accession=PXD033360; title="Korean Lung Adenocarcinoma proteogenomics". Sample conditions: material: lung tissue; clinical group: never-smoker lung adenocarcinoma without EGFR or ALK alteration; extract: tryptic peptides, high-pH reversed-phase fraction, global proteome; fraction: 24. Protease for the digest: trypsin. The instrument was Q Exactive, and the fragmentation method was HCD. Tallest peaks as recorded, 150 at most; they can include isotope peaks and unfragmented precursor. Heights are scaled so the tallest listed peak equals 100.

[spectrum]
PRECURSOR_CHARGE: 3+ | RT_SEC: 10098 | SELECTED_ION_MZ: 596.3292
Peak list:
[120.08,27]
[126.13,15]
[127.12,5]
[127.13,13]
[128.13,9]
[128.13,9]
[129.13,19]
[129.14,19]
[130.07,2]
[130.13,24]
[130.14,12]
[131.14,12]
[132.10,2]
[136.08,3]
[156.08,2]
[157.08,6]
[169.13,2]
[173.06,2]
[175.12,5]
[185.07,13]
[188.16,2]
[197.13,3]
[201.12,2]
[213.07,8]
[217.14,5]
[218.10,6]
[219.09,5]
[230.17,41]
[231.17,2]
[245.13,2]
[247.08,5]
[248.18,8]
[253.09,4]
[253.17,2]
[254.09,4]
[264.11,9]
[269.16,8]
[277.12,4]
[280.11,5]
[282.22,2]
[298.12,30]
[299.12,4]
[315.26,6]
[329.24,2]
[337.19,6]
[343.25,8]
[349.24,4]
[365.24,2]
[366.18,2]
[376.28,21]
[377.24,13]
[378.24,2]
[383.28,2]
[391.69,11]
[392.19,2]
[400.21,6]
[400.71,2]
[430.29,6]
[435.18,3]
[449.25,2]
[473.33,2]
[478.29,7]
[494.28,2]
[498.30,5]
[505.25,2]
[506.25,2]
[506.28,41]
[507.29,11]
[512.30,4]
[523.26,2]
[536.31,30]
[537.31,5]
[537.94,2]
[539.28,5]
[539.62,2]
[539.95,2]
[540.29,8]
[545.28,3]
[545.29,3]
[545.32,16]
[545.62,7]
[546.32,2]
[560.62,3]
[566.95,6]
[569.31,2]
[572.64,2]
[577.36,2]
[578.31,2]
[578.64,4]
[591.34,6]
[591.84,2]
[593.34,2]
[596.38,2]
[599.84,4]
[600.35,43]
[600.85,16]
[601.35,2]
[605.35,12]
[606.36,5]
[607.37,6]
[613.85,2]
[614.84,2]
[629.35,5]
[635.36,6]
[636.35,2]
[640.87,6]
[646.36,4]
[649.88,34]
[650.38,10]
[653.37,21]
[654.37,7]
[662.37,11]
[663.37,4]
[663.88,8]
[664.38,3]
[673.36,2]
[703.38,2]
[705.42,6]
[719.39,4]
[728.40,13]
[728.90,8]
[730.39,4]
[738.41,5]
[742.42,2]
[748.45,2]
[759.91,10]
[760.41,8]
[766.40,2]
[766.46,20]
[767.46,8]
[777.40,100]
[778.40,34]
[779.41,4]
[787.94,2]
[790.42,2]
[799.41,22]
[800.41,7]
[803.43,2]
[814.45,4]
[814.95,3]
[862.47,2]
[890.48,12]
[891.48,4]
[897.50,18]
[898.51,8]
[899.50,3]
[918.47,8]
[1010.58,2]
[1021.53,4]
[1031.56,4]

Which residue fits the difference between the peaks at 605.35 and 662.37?
The observed gap, 57.02, agrees with the residue mass of glycine (G), 57.02.

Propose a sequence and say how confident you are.
[TMT6plex]-FEVGDIMLIRDHI
Confidence in the match: 99%
Other possibilities: none found

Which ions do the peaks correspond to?
777.40 = b5; 230.17 = cleaved tag; 506.28 = b2; 778.40 = b5 M+1; 120.08 = imm(F); 130.13 = tag reporter; 653.37 = y5; 766.46 = y6; 129.13 = tag reporter; 129.14 = tag reporter; 897.50 = y7; 126.13 = tag reporter; 377.24 = b1; 127.13 = tag reporter; 890.48 = b6; 605.35 = b3; 131.14 = tag reporter; 130.14 = tag reporter; 662.37 = b4; 507.29 = b2 M+1; 759.91 = b11^2; 128.13 = tag reporter; 128.13 = tag reporter; 767.46 = y6 M+1; 760.41 = b11^2 M+1; 540.29 = y4; 898.51 = y7 M+1; 269.16 = y2; 478.29 = a2; 654.37 = y5 M+1; 635.36 = y5-H2O; 498.30 = int(LIRD); 606.36 = b3 M+1; 127.12 = tag reporter; 891.48 = b6 M+1; 779.41 = b5 M+2; 1021.53 = b7; 663.37 = b4 M+1; 349.24 = a1; 664.38 = b4 M+2; 899.50 = y7 M+2; 577.36 = a3; 523.26 = y4-NH3; 231.17 = cleaved tag M+1; 449.25 = y7^2; 1010.58 = y8; 378.24 = b1 M+1; 132.10 = y1; 366.18 = y3-H2O; 748.45 = y6-H2O; 383.28 = int(LIR)

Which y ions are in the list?
y1, y2, y4, y5, y6, y7 and y8.

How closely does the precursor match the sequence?
The calculated value is m/z 596.3290, and the resulting error is +0.4 ppm.

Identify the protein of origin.
Purine nucleoside phosphorylase (PNP, P00491), residues 124 to 136.

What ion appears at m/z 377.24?
The annotation at m/z 377.24 is b1, which stands for the first residue (F), charge 1+.